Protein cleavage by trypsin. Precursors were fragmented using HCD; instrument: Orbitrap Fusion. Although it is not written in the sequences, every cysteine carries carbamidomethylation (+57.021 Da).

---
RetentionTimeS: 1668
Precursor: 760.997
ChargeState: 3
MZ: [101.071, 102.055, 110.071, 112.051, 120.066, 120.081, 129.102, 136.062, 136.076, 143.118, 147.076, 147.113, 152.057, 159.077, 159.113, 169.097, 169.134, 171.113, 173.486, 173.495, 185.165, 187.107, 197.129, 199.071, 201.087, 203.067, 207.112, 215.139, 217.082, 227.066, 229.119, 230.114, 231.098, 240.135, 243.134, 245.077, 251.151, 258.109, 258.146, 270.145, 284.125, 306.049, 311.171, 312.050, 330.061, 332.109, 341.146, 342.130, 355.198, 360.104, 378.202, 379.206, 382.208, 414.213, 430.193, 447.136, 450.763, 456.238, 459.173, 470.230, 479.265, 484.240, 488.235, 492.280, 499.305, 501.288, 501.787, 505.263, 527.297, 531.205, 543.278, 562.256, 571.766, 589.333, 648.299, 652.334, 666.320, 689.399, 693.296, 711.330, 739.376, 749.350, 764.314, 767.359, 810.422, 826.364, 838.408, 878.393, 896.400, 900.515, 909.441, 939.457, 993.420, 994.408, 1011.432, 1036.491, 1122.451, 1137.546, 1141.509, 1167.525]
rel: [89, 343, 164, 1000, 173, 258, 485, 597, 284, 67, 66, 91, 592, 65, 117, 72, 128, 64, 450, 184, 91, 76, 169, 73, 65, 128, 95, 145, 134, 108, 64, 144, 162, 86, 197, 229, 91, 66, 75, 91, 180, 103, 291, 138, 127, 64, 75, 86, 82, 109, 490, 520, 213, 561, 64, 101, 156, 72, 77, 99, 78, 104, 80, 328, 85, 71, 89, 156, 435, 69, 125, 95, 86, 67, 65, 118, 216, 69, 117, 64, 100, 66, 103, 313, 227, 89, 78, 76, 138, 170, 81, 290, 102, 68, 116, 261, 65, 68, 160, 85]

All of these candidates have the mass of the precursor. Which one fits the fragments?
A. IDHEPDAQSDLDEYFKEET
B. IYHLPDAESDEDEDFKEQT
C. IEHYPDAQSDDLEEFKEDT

B. Series b and y, matched ions: 3 for A, 14 for B and 3 for C.

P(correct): 99%
Fragment annotation: immonium Q 101.07; y(1)-H2O 102.06; immonium H 110.07; y(1) 120.07; immonium F 120.08; immonium Y 136.08; y(2)-H2O 230.11; y(2)-NH3 231.10; internal PDA 284.13; internal ESD 332.11; internal DED 360.10; b(3) 414.21; internal SDED 447.14; b(8)²⁺ 470.23; y(4)-NH3 488.24; a(4) 499.31; y(4) 505.26; b(4) 527.30; b(10)-H2O²⁺ 562.26; y(5) 652.33; b(12)²⁺ 693.30; b(6) 739.38; y(6)-H2O 749.35; y(6) 767.36; b(7) 810.42; y(7)-H2O 878.39; y(7) 896.40; b(8) 939.46; y(8)-H2O 993.42; y(8)-NH3 994.41; y(8) 1011.43; y(9)-H2O 1122.45; b(10) 1141.51